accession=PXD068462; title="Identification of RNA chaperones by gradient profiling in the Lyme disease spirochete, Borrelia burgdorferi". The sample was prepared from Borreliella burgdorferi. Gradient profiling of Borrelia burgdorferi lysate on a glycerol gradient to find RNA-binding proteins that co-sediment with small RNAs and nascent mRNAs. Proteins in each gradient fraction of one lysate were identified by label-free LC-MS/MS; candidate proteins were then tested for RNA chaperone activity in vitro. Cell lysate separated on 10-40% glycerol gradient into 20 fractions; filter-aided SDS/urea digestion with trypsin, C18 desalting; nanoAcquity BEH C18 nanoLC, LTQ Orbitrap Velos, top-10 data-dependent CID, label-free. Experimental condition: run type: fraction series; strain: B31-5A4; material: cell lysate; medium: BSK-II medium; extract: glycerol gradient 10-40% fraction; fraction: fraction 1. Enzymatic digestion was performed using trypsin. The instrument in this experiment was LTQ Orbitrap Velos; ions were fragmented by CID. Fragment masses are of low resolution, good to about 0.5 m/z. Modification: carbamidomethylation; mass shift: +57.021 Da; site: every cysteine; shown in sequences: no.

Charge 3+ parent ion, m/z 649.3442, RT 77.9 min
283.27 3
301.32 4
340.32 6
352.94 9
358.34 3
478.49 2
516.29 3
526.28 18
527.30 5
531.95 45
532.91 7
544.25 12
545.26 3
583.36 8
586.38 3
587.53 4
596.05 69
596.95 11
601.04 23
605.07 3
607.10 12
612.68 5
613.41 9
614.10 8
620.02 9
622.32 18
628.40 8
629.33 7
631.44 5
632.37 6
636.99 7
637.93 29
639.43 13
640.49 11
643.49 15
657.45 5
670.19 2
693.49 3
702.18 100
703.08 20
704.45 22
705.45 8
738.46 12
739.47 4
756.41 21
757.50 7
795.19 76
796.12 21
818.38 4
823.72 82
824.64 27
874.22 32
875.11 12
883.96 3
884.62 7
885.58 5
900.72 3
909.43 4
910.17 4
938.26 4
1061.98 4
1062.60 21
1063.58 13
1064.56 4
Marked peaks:
b4	301.32
y6^2+	352.94
b5	358.34
b6-H2O	526.28
b6-H2O 13C	527.30
y9^2+	531.95
b6	544.25
b6 13C	545.26
y15^3+	583.36
y10^2+	596.05
y5 or y16^3+	607.10
b12^2+	622.32
b7-H2O	639.43
prec-H2O^3+	643.49
b7	657.45
y12^2+	702.18
y6	704.45
y6 13C	705.45
b8-H2O	738.46
b8-H2O 13C	739.47
b8	756.41
b8 13C	757.50
y13^2+	795.19
y7	818.38
y14^2+	823.72
y15^2+	874.22
b9	884.62
b9 13C	885.58
y16^2+	909.43
y17^2+	938.26
y9	1062.60
y9 13C	1063.58
Potential peptides: {"AGATGWLVKPFNPEALM[+15.9949]K": "99%"}
Modified residues: oxidation on M17; Molecular formula: C90H140N22O24S; Calculated mass: 1945.0132 Da; Error: -1.2 ppm; Intensity explained: 71%; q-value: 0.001; Protein: Uncharacterized protein BB0570 (BB0570, Q0MYS3); Location: 101-118; Protein's organism: Borreliella burgdorferi; Neutral mass: 1945.011 Da; Order not fixed by the main ion series: P10-F11, P13-K18